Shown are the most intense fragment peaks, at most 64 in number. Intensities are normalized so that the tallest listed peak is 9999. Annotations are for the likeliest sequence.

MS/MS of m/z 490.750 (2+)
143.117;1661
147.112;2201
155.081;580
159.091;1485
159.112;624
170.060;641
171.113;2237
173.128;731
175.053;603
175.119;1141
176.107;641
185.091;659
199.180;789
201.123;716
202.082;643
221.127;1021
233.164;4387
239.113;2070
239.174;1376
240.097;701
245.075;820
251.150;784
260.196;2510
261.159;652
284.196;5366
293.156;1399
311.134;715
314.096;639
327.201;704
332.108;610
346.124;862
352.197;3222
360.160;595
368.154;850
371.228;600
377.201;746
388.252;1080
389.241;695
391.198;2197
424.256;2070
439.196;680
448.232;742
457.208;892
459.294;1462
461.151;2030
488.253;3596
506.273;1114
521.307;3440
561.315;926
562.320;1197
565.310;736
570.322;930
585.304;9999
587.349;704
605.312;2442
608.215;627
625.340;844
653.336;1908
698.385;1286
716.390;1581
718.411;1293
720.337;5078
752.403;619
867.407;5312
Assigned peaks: y1 (147.11); y2 (260.20); y3 (389.24); y5 (605.31); y6 (720.34); y7 (867.41); b2 (261.16); y3-H2O (371.23); a2 (233.16); int. DTD-H2O (314.10); int. DTD (332.11); int. TDE (346.12); int. DTDE (461.15)
Best hit: IFDTDELK (99%)
Modified residues: none
Theoretical neutral mass: 979.4862 Da
Explained intensity: 28%
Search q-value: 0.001
Measured neutral mass: 979.485 Da
Order taken from the database: T4-D5

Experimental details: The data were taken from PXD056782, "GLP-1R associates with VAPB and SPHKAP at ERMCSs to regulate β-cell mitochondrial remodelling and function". Organism: Rattus norvegicus. Sample conditions: material: beta cell line (insulinoma cells); extract: anti-FLAG co-immunoprecipitate, on-bead tryptic digest. Protease for the digest: trypsin. Instrument used: Q Exactive. Fragmentation used: HCD.